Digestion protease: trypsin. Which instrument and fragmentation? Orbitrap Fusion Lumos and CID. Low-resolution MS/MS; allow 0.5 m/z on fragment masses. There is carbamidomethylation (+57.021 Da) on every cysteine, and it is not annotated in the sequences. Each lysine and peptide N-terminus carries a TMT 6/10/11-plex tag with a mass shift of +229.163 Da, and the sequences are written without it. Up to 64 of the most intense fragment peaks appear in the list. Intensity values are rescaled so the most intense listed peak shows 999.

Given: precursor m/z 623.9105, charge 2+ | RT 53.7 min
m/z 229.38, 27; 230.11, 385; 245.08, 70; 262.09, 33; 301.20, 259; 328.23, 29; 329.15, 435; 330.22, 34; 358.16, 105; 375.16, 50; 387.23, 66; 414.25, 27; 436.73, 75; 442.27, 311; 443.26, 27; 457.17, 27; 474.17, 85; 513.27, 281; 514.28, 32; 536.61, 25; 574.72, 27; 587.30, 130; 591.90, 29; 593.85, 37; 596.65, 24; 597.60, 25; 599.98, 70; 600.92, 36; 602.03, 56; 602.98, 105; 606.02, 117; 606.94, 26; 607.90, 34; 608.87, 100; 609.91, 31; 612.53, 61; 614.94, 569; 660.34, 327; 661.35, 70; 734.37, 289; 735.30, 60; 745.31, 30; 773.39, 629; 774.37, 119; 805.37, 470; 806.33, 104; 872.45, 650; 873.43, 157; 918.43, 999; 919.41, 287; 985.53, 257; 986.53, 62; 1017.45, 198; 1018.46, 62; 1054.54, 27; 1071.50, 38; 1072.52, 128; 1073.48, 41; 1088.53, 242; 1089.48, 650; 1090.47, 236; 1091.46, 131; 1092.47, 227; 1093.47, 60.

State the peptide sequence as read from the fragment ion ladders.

The 2+ precursor ion, m/z 623.9105, has neutral mass 1245.806 Da.

y ladder as read from the C-terminus, with water plus a proton (19.018) as the base:
y2 262.09: +243.07 = tentatively D + Q, or E + N, or G + W, or R + S, order unknown
y3 375.16: +113.07 = L/I
y4 474.17: +99.01 = V
y5 587.30: +113.13 = L/I
y6 734.37: +147.07 = F
y7 805.37: +71.00 = A
y8 918.43: +113.06 = L/I
From the last y ion to the intact peptide (MH+): 328.38 = V with the terminal +229.16

b series read N-terminus first; origin at a proton (1.007):
b1 329.15: +328.14 = V with the terminal +229.16
b2 442.27: +113.12 = L/I
b3 513.27: +71.00 = A
b4 660.34: +147.07 = F
b5 773.39: +113.05 = L/I
b6 872.45: +99.06 = V
b7 985.53: +113.08 = L/I
b8 1072.52: +86.99 = S
Step from the last b ion to MH+ less water: 156.28 = R

Calculated mass 1245.801 Da; matched peptide VLAFLVLSR. Note that the steps do not separate L from I.

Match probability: 0.99
Fragment ions:
y2+: 262.09
y3+: 375.16
y4+: 474.17
y5+: 587.30
y6+: 734.37
y7+: 805.37
y8+: 918.43
b1+: 329.15
b2+: 442.27
b3+: 513.27
b4+: 660.34
b5+: 773.39
b6+: 872.45
b7+: 985.53
b8+: 1072.52
y2-NH3+: 245.08
y3-NH3+: 358.16
y4-NH3+: 457.17
b8-H2O+: 1054.54
a1+: 301.20
a2+: 414.25
precursor-H2O++: 614.94
b2+ M+1: 443.26
b3+ M+1: 514.28
b4+ M+1: 661.35
y6+ M+1: 735.30
b5+ M+1: 774.37
y7+ M+1: 806.33
b6+ M+1: 873.43
y8+ M+1: 919.41
b7+ M+1: 986.53
b8+ M+1: 1073.48